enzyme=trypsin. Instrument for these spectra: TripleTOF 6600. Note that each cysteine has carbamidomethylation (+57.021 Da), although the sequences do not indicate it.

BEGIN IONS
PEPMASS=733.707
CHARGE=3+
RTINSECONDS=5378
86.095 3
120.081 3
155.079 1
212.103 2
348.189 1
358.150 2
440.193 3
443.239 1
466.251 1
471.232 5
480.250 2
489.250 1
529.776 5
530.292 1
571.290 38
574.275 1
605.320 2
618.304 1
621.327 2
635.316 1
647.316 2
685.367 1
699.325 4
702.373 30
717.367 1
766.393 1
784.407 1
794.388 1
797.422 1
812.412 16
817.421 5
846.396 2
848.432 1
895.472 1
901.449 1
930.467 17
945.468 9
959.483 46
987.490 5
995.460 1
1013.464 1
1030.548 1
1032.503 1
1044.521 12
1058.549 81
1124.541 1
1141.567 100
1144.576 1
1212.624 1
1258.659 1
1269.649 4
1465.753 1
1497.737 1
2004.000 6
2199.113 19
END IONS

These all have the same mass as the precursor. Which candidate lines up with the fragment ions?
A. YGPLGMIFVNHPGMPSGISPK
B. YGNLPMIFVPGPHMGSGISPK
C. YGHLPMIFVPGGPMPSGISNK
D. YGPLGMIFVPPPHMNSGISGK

YGHLPMIFVPGGPMPSGISNK (C).

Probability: 99%
Ions assigned:
mz,ion
86.10,imm L/I
120.08,imm F
212.10,internal PGG
348.19,y3
358.15,b3
440.19,internal PGGPM
443.24,a4
471.23,b4
480.25,b8++
489.25,internal PMIF
529.78,b9++
571.29,y12++
605.32,y6
635.32,b12++
699.33,b6
702.37,y7
794.39,b7-H2O
812.41,b7
930.47,y9
959.48,b8
987.49,y10
1030.55,a9
1044.52,y11
1058.55,b9
1124.54,y12-NH3
1141.57,y12
1212.62,b11
1269.65,b12
1497.74,b14
2199.11,p